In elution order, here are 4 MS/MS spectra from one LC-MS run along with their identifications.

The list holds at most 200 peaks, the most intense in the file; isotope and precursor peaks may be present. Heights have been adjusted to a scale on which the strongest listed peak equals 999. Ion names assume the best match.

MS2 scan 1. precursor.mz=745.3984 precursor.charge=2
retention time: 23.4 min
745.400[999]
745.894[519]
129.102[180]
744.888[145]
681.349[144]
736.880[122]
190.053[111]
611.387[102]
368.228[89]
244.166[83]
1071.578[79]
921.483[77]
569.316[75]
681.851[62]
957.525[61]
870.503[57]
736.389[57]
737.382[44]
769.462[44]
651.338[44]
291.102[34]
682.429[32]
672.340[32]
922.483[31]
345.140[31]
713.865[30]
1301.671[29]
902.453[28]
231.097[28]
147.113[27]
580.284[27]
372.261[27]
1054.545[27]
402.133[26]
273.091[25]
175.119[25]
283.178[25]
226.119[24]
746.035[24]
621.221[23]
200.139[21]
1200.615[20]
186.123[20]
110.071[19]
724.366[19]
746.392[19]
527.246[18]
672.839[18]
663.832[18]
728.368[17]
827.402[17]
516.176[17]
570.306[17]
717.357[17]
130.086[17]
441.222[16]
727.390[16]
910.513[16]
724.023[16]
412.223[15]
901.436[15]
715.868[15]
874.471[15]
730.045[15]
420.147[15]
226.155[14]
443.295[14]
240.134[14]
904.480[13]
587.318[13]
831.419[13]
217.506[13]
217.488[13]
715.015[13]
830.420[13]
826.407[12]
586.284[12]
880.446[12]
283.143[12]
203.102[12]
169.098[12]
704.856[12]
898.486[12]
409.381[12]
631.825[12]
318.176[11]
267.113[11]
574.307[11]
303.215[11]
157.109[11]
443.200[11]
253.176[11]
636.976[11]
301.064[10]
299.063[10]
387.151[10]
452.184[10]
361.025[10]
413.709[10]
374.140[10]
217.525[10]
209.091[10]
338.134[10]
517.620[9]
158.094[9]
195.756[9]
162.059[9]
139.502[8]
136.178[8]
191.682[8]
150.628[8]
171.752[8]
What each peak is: 147.11 y1, 303.22 y2, 569.32 y4, 910.51 y7, 580.28 b5, 921.48 b8, 672.34 b11++, 129.10 y1-H2O, 130.09 y1-NH3, 663.83 b11-NH3++, 736.39 prec-H2O++, 736.88 prec-NH3++, 745.40 prec++, 110.07 immonium H, 672.84 b11++ M+1, 737.38 prec-NH3++ M+1, 922.48 b8 M+1
Sequence: RPNPDILDHERK
Match confidence: good, 90%
Modifications: none | Chemical formula: C63H104N22O20 | Monoisotopic mass: 1488.7797 Da | Precursor error: +1.7 ppm | Species: Mus musculus | Precursor neutral mass: 1488.782 Da

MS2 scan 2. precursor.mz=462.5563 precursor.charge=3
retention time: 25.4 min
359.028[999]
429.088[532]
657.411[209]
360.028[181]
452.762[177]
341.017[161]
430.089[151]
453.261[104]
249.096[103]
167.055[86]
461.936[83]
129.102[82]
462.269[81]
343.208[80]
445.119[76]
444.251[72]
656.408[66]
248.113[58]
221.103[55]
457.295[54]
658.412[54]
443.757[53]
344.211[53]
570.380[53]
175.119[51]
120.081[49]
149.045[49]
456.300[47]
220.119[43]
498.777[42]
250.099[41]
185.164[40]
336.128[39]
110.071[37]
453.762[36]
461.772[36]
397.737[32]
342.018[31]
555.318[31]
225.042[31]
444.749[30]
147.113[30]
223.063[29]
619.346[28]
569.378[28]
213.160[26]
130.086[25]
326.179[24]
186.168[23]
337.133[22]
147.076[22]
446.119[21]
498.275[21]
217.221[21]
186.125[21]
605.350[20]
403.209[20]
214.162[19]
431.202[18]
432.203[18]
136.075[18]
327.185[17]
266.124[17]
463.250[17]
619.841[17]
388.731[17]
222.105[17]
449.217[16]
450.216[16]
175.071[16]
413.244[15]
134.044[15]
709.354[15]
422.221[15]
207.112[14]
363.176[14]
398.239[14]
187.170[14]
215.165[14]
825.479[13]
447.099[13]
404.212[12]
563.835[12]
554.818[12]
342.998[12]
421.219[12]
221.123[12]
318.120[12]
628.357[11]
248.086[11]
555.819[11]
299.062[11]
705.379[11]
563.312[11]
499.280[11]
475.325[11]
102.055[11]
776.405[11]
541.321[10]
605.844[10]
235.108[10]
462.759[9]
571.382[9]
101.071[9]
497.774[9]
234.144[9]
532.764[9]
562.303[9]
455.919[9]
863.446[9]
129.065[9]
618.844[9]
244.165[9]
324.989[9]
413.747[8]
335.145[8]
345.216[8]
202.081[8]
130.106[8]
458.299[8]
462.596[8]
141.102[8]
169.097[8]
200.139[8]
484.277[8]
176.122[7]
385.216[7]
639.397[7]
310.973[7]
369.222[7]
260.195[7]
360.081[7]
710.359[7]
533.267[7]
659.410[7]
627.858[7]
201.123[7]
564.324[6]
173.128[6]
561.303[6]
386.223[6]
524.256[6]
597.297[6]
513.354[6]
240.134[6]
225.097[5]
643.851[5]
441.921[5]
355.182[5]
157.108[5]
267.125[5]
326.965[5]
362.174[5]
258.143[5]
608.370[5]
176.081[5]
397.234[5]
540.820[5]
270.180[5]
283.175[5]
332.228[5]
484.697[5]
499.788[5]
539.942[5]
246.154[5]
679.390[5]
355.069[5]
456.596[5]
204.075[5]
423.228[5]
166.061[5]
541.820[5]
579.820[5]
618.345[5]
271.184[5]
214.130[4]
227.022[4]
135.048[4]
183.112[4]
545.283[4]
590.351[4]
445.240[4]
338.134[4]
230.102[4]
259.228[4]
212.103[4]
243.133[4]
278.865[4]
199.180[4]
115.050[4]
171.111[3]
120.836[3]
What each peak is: 147.11 y1, 234.14 y2, 475.33 y4, 590.35 y5, 705.38 y6, 776.41 y7, 863.45 y8, 532.76 y10++, 175.07 b2, 129.10 y1-H2O, 130.09 y1-NH3, 524.26 y10-NH3++, 597.30 y11-H2O++, 147.08 a2, 120.08 immonium F, 130.11 y1-H2O M+1, 533.27 y10++ M+1
Sequence: SSFSNSADDIKSK
Match confidence: good, 90%
Modifications: none | Chemical formula: C57H92N16O24 | Monoisotopic mass: 1384.6470 Da | Precursor error: +0.0 ppm | Species: Mus musculus | Precursor neutral mass: 1384.647 Da

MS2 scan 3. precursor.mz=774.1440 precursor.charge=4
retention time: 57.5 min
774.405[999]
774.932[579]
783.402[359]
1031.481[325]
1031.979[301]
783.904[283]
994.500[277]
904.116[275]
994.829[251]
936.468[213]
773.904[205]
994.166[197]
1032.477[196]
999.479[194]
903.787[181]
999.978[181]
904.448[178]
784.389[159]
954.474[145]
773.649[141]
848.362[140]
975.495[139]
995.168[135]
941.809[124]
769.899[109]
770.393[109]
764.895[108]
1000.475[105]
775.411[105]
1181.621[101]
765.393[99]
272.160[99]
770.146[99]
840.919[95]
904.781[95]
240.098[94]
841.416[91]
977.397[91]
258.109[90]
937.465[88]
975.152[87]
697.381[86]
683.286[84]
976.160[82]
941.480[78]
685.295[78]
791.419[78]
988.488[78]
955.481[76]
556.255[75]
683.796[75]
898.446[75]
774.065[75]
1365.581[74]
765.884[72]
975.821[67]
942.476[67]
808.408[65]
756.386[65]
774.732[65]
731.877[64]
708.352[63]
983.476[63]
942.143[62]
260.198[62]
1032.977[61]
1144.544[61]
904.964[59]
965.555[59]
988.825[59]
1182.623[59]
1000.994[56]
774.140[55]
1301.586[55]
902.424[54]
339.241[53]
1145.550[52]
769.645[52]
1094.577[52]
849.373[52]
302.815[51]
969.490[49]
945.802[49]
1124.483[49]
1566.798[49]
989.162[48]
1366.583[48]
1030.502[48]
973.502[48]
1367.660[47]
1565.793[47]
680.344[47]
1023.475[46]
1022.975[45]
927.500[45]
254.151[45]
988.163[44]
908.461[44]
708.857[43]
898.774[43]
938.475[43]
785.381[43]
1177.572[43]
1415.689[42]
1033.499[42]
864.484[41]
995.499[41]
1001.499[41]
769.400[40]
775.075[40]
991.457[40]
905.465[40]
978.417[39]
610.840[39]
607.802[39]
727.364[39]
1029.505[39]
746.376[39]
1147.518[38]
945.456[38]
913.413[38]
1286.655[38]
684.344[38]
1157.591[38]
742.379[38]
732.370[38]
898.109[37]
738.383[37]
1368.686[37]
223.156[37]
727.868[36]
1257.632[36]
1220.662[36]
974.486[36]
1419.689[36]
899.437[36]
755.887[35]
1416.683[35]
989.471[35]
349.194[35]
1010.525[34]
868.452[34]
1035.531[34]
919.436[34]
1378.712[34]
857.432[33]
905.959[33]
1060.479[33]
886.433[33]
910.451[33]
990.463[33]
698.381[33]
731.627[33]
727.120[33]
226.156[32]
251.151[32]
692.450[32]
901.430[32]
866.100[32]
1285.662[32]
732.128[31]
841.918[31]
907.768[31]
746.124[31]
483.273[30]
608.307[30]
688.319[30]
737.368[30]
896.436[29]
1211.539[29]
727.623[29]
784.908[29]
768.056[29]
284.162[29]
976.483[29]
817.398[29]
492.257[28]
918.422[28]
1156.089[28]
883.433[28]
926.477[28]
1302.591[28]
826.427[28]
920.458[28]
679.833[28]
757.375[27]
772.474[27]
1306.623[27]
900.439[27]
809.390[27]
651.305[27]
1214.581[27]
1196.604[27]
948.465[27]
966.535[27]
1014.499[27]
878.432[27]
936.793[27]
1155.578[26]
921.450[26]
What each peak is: 260.20 y2, 692.45 y5, 864.48 y7, 965.56 y8, 483.27 y8++, 1094.58 y9, 1181.62 y10, 684.34 y11++, 1565.79 y13, 783.40 y13++, 840.92 y14++, 904.96 y15++, 1155.58 y19++, 903.79 y22+++, 941.48 y23+++, 975.15 y24+++, 994.17 y25+++, 272.16 b3, 1010.53 b9, 1157.59 b10, 1285.66 b11, 764.90 b13++, 907.77 b23+++, 945.46 b24+++, 896.44 y15-NH3++, 254.15 b3-H2O, 755.89 b13-H2O++, 756.39 b13-NH3++, 948.47 b16-NH3++, 769.65 prec-H2O++++, 769.90 prec-NH3++++, 765.39 b13++ M+1, 770.15 prec-NH3++++ M+1, 770.39 prec-NH3++++ M+2, 783.90 y13++ M+1, 841.42 y14++ M+1, 841.92 y14++ M+2, 904.12 y22+++ M+1, 904.45 y22+++ M+2, 904.78 y22+++ M+3, 905.47 y15++ M+1, 905.96 y15++ M+2, 941.81 y23+++ M+1, 942.14 y23+++ M+2, 942.48 y23+++ M+3, 994.50 y25+++ M+1, 994.83 y25+++ M+2, 995.17 y25+++ M+3, 1156.09 y19++ M+1, 1182.62 y10 M+1, 1286.66 b11 M+1, 1566.80 y13 M+1
Sequence: LGTINERPEFQKDPTWSETGDRYLLK
Match confidence: firm, 99%
Modifications: none | Chemical formula: C138H213N37O44 | Monoisotopic mass: 3092.5567 Da | Precursor error: -3.2 ppm | Species: Mus musculus | Precursor neutral mass: 3092.547 Da

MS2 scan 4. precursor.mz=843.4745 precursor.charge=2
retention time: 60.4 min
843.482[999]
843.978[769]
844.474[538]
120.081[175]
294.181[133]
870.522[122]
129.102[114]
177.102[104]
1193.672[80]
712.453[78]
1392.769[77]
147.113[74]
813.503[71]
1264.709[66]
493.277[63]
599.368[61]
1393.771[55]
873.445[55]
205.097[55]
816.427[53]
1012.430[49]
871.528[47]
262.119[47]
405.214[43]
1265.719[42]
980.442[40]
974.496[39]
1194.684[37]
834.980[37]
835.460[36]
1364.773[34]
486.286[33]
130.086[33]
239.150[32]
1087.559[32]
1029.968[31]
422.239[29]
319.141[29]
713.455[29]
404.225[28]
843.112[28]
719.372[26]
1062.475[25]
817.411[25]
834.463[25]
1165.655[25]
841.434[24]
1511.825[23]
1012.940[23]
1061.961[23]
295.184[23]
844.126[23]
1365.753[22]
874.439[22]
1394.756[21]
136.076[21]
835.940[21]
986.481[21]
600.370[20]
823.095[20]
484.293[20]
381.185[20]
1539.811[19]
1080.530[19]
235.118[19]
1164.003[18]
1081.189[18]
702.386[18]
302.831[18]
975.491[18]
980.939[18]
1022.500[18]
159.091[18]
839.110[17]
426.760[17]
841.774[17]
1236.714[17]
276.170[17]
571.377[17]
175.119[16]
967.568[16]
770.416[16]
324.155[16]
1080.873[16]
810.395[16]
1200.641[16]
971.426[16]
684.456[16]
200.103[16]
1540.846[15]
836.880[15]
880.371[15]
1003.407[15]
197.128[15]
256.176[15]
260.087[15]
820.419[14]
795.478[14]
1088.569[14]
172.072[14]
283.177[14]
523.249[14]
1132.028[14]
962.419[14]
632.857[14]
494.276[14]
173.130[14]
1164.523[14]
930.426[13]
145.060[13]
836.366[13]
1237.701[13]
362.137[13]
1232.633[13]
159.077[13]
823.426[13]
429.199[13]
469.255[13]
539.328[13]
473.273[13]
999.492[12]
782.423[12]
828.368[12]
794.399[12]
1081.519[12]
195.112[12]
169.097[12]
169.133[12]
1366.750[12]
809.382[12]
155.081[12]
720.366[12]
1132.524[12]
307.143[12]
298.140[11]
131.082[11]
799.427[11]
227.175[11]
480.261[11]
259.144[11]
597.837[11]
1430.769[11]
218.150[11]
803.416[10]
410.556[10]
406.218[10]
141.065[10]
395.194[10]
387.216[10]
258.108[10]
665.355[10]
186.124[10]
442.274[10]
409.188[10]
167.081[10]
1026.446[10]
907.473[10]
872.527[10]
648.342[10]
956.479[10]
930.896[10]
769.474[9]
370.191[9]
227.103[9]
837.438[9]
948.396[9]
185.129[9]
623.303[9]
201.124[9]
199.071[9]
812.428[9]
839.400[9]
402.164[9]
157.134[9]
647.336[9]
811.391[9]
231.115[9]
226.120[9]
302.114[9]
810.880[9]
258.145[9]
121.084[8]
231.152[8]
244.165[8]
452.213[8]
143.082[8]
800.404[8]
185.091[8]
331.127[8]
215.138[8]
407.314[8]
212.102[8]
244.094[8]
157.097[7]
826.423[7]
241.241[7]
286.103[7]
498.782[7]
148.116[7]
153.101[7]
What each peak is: 147.11 y1, 294.18 y2, 422.24 y3, 493.28 y4, 719.37 y6, 816.43 y7, 873.45 y8, 974.50 y9, 1430.77 y13, 256.18 b2, 387.22 b3, 486.29 b4, 599.37 b5, 712.45 b6, 813.50 b7, 870.52 b8, 967.57 b9, 484.29 b9++, 1193.67 b11, 1264.71 b12, 632.86 b12++, 1392.77 b13, 770.42 b14++, 129.10 y1-H2O, 130.09 y1-NH3, 276.17 y2-H2O, 405.21 y3-NH3, 956.48 y9-H2O, 239.15 b2-NH3, 370.19 b3-NH3, 469.26 b4-NH3, 426.76 b8-H2O++, 571.38 a5, 684.46 a6, 1236.71 a12, 1364.77 a13, 834.46 prec-H2O++, 131.08 TG-CO internal, 141.07 TG-H2O internal, 155.08 GP internal, 159.08 TG internal, 195.11 PP internal, 197.13 IT-H2O internal, 200.10 AQ internal, 215.14 IT internal, 227.10 PE internal, 227.18 II internal, 231.12 MV internal, 298.14 PEA internal, 324.16 PPE internal, 395.19 PPEA internal, 523.25 PPEAQ internal, 120.08 immonium F, 121.08 immonium F M+1, 148.12 y1 M+1, 295.18 y2 M+1, 406.22 y3-NH3 M+1, 494.28 y4 M+1, 600.37 b5 M+1, 713.46 b6 M+1, 871.53 b8 M+1, 872.53 b8 M+2, 975.49 y9 M+1, 1194.68 b11 M+1, 1265.72 b12 M+1, 1393.77 b13 M+1
Sequence: VRMVIITGPPEAQFK
Match confidence: firm, 99%
Modifications: none | Chemical formula: C77H128N20O20S | Monoisotopic mass: 1684.9334 Da | Precursor error: +0.6 ppm | Species: Mus musculus | Precursor neutral mass: 1684.934 Da

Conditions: Species sampled: Mus musculus. The proteins underwent trypsin digestion. Spectra were acquired by HCD fragmentation; the instrument was Q Exactive HF-X.